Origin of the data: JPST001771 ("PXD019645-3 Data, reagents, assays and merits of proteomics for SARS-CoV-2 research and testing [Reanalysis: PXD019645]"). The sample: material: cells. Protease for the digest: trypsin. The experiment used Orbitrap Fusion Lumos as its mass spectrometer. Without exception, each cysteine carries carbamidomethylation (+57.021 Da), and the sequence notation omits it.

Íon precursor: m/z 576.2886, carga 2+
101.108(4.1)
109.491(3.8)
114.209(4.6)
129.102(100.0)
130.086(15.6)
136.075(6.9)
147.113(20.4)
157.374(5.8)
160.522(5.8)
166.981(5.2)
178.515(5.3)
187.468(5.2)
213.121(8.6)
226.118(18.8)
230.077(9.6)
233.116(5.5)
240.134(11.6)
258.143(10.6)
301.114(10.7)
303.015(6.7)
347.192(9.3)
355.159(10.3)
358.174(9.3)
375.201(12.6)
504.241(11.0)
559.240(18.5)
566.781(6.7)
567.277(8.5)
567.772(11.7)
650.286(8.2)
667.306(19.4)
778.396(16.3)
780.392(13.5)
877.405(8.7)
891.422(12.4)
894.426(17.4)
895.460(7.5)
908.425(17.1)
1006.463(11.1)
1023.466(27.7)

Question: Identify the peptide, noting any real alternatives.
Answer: KENIYENNK 99%

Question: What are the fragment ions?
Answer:
ion	m/z
a1	101.108
y1-H2O	129.102
y1-NH3	130.086
immonium Y	136.075
y1	147.113
b2-H2O	240.134
b2	258.143
b3-NH3	355.159
y3-NH3	358.174
y3	375.201
y4	504.241
prec-H2O^2	567.277
prec-NH3^2	567.772
y5-NH3	650.286
y5	667.306
y6	780.392
y7-NH3	877.405
b7	891.422
y7	894.426
y8-NH3	1006.463
y8	1023.466

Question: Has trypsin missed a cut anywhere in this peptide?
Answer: Yes: after K1 (1 in all).

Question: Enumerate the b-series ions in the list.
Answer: b2 and b7.